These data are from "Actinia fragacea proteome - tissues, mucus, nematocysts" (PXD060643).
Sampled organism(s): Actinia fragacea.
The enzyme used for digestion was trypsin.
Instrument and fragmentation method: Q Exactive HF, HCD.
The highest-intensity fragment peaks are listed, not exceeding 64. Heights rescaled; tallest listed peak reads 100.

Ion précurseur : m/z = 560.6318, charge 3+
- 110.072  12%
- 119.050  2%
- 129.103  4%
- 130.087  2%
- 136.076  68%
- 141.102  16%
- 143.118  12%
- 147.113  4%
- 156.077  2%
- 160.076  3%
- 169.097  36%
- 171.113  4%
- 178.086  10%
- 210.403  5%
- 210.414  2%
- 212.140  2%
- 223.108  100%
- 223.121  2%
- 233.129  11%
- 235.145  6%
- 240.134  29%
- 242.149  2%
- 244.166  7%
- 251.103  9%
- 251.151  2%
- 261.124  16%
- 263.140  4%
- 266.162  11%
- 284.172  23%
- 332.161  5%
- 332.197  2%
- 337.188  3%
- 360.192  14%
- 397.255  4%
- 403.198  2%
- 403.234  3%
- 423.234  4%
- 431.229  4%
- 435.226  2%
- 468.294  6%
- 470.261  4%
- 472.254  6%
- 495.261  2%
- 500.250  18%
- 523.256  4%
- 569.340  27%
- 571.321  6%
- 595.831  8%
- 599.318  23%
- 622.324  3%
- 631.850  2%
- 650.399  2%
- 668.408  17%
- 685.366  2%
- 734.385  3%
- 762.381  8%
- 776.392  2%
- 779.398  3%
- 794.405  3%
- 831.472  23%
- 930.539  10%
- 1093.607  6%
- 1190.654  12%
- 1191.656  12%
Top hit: SFPSAPYVYVTAIHK
Confidence in the match: firm, 99%
Modifications: none
Elemental formula: C81H118N18O21
Monoisotopic mass: 1678.8719 Da
Error: +1.0 ppm
From protein: Uncharacterized protein LOC116292207 (LOC116292207, A0A6P8HHL5)
Peaks accounted for: 110.072 (H immonium); 129.103 (y1-H2O); 130.087 (y1-NH3); 136.076 (Y immonium); 147.113 (y1); 266.162 (y2-H2O); 284.172 (y2); 332.161 (b3); 360.192 (int. PYV); 397.255 (y3); 403.198 (int. FPSA); 423.234 (int. TAIH); 431.229 (int. APYV); 435.226 (int. YVTA); 468.294 (y4); 523.256 (int. PYVY); 569.340 (y5); 595.831 (y10++); 622.324 (int. PYVYV); 650.399 (y6-H2O); 668.408 (y6); 831.472 (y7); 930.539 (y8); 1093.607 (y9); 1190.654 (y10); 1191.656 (y10 13C)